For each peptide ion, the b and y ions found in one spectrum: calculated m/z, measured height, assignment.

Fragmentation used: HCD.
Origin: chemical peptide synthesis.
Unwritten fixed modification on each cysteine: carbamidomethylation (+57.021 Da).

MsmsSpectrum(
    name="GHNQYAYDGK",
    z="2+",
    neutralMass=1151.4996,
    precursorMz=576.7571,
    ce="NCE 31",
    mz=[147.113, 195.088, 204.134, 309.131, 319.161, 437.189, 482.225, 548.246, 553.262, 600.253, 671.290, 716.325, 844.384, 949.380, 958.427],
    intensity=[43, 100, 71, 24, 23, 19, 24, 29, 24, 11, 16, 22, 21, 17, 69],
    assignment=["y1", "b2", "y2", "b3", "y3", "b4", "y4", "y9++", "y5", "b5", "b6", "y6", "y7", "b8", "y8"]
)

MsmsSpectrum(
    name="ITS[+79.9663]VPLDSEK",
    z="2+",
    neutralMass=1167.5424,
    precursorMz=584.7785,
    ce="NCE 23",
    mz=[147.113, 215.139, 344.679, 363.187, 382.137, 528.236, 591.298, 688.351, 787.420, 954.418, 1055.466],
    intensity=[4, 29, 9, 7, 6, 19, 3, 100, 8, 38, 16],
    assignment=["y1", "b2", "y6++", "y3", "b3", "y9++", "y5", "y6", "y7", "y8", "y9"]
)

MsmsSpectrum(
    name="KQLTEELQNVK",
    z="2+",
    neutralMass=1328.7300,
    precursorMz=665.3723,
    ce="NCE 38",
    mz=[147.113, 246.181, 257.161, 360.224, 365.193, 370.245, 488.283, 592.320, 600.335, 601.367, 729.378, 730.409, 842.462, 859.452, 960.500, 970.520, 1073.584, 1084.563, 1183.632, 1201.642],
    intensity=[93, 46, 54, 100, 7, 32, 54, 18, 7, 57, 57, 46, 46, 50, 96, 29, 89, 25, 7, 25],
    assignment=["y1", "y2", "b2", "y3", "b6++", "b3", "y4", "b10++", "b5", "y5", "b6", "y6", "b7", "y7", "y8", "b8", "y9", "b9", "b10", "y10"]
)

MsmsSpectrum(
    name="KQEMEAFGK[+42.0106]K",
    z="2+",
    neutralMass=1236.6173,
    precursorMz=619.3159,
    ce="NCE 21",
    mz=[147.113, 257.161, 317.218, 374.240, 386.203, 426.718, 517.244, 521.308, 546.263, 555.268, 592.345, 646.286, 717.324, 721.388, 852.428, 864.392, 921.413, 981.471, 1091.519, 1109.530],
    intensity=[20, 17, 7, 23, 14, 1, 7, 17, 34, 50, 28, 18, 9, 18, 27, 12, 4, 74, 28, 100],
    assignment=["y1", "b2", "y2", "y3", "b3", "y7++", "b4", "y4", "b9++", "y9++", "y5", "b5", "b6", "y6", "y7", "b7", "b8", "y8", "b9", "y9"]
)

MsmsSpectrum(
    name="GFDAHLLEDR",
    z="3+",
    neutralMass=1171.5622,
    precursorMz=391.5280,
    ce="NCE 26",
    mz=[175.119, 205.097, 290.146, 320.124, 391.711, 419.188, 427.230, 484.743, 532.273, 558.278, 645.357, 782.416],
    intensity=[14, 10, 16, 1, 70, 16, 20, 100, 51, 3, 56, 6],
    assignment=["y1", "b2", "y2", "b3", "y6++", "y3", "y7++", "y8++", "y4", "y9++", "y5", "y6"]
)

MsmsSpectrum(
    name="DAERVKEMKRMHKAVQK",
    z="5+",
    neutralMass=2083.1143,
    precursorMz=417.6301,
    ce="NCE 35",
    mz=[147.113, 187.071, 187.624, 223.142, 236.611, 275.171, 287.190, 350.193, 374.240, 375.894, 414.714, 415.224, 419.574, 445.277, 462.588, 504.591, 547.289, 563.337, 570.968, 573.372, 603.991, 622.332, 628.858, 693.379, 699.378, 756.382],
    intensity=[100, 32, 2, 5, 5, 35, 28, 3, 38, 3, 12, 12, 32, 65, 22, 33, 23, 7, 12, 7, 5, 5, 8, 8, 10, 7],
    assignment=["y1", "b2", "y3++", "y4++", "b4++", "y2", "y5++", "b6++", "y3", "y9+++", "b7++", "b10+++", "y10+++", "y4", "y11+++", "b12+++", "b13+++", "y9++", "b14+++", "y5", "b15+++", "b10++", "y10++", "y11++", "b6", "b12++"]
)

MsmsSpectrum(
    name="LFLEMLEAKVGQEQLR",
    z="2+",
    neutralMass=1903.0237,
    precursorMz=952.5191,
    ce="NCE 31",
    mz=[175.119, 261.160, 374.244, 416.262, 503.286, 545.304, 634.327, 635.859, 701.380, 730.384, 747.411, 765.901, 822.443, 829.453, 876.454, 895.977, 947.491, 957.548, 1028.585, 1157.627, 1174.654, 1270.711, 1401.752, 1530.794],
    intensity=[15, 46, 15, 15, 31, 8, 23, 15, 31, 100, 15, 31, 46, 77, 8, 15, 8, 62, 85, 85, 23, 62, 31, 15],
    assignment=["y1", "b2", "b3", "y3", "b4", "y4", "b5", "y11++", "y12++", "y6", "b6", "y13++", "y14++", "y7", "b7", "y15++", "b8", "y8", "y9", "y10", "b10", "y11", "y12", "y13"]
)

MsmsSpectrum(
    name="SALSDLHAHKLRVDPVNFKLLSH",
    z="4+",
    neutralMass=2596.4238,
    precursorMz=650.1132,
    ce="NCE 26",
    mz=[156.077, 159.076, 527.806, 671.050, 708.745, 747.087, 772.421, 776.097, 813.792, 814.792],
    intensity=[100, 43, 29, 29, 29, 29, 29, 100, 100, 29],
    assignment=["y1", "b2", "y9++", "y17+++", "y18+++", "y19+++", "b14++", "y20+++", "y21+++", "b22+++"]
)

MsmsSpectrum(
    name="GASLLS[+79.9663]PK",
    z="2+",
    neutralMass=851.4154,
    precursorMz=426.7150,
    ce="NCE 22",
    mz=[129.066, 147.113, 216.098, 244.166, 319.170, 329.182, 362.686, 398.204, 411.164, 442.266, 524.248, 637.332, 724.364],
    intensity=[30, 10, 19, 15, 3, 6, 22, 7, 26, 3, 64, 29, 100],
    assignment=["b2", "y1", "b3", "y2", "y5++", "b4", "y6++", "y7++", "y3", "b5", "y4", "y5", "y6"]
)

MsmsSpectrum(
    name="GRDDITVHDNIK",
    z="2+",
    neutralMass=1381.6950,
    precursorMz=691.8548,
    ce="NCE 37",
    mz=[147.113, 214.130, 260.197, 329.157, 374.240, 444.184, 447.725, 489.267, 505.239, 557.268, 562.260, 618.802, 626.326, 658.315, 757.384, 826.442, 894.443, 939.526, 1009.470, 1123.513],
    intensity=[17, 5, 7, 6, 22, 38, 25, 14, 100, 11, 90, 9, 14, 31, 77, 5, 15, 3, 21, 9],
    assignment=["y1", "b2", "y2", "b3", "y3", "b4", "b8++", "y4", "b9++", "b5", "b10++", "b11++", "y5", "b6", "b7", "y7", "b8", "y8", "b9", "b10"]
)

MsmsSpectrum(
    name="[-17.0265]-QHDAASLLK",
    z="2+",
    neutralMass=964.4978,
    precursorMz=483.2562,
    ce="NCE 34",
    mz=[147.113, 249.098, 260.197, 297.119, 364.125, 373.281, 427.740, 435.162, 460.313, 506.199, 531.350, 593.231, 602.387, 706.315, 717.414, 819.400],
    intensity=[69, 100, 33, 2, 23, 7, 7, 35, 10, 46, 17, 22, 28, 10, 57, 6],
    assignment=["y1", "b2", "y2", "b6++", "b3", "y3", "y8++", "b4", "y4", "b5", "y5", "b6", "y6", "b7", "y7", "b8"]
)

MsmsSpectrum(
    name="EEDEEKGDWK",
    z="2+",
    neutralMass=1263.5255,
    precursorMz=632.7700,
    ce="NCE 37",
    mz=[147.113, 259.092, 317.171, 333.192, 374.119, 448.219, 503.162, 503.727, 505.241, 633.336, 762.378, 891.421, 932.348, 1006.448],
    intensity=[44, 14, 2, 100, 16, 5, 5, 7, 39, 25, 14, 8, 15, 20],
    assignment=["y1", "b2", "y5++", "y2", "b3", "y3", "b4", "y8++", "y4", "y5", "y6", "y7", "b8", "y8"]
)